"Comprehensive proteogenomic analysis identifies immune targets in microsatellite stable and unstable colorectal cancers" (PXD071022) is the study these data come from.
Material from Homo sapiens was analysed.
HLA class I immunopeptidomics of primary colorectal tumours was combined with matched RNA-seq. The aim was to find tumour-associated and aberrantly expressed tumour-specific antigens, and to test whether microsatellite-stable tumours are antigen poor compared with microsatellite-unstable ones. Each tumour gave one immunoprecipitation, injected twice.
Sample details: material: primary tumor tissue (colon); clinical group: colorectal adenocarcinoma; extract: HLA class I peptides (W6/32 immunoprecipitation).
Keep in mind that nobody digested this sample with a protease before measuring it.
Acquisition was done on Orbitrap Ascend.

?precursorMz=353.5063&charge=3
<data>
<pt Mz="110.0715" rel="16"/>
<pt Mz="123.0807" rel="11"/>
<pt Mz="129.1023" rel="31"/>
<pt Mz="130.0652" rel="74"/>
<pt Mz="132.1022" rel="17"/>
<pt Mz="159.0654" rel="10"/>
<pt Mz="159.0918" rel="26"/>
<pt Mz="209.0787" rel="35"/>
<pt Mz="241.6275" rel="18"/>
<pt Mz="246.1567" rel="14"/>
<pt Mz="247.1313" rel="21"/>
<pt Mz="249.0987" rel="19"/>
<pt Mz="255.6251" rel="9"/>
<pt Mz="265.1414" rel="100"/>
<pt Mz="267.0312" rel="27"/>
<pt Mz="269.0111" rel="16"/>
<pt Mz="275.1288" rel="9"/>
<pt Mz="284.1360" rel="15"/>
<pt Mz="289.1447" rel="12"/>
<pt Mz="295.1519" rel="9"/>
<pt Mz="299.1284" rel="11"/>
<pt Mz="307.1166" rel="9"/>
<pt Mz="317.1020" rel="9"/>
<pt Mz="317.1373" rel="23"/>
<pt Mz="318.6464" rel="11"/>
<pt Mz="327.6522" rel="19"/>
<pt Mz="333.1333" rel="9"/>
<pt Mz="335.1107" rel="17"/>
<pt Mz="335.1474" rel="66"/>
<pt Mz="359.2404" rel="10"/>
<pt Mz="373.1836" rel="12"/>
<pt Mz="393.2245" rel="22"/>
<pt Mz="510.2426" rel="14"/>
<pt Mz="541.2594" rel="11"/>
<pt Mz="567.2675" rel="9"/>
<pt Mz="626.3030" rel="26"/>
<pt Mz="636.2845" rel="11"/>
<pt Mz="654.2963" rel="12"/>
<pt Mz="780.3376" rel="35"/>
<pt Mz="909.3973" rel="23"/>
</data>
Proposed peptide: TRDHGSWSL
Confidence in the match: almost certain
Competing matches: n/a
Modified residues: none; Monoisotopic mass: 1057.4941 Da; Precursor error: +2.8 ppm; Intensity explained: 27%; Backbone bonds with an ion: 5 of 8; Source protein: Serine/threonine-protein kinase 11-interacting protein (STK11IP, Q8N1F8); Location: 768-776; Protein's organism: Homo sapiens; Precursor neutral mass: 1057.497 Da
Assignments:
132.1022 y1
373.1836 b3
510.2426 b4
255.6251 b4^2
567.2675 b5
284.1360 b5^2
654.2963 b6
327.6522 b6^2
275.1288 b5-18^2
636.2845 b6-18
318.6464 b6-18^2
909.3973 b8-18
626.3030 a6
110.0715 imm. H
159.0918 imm. W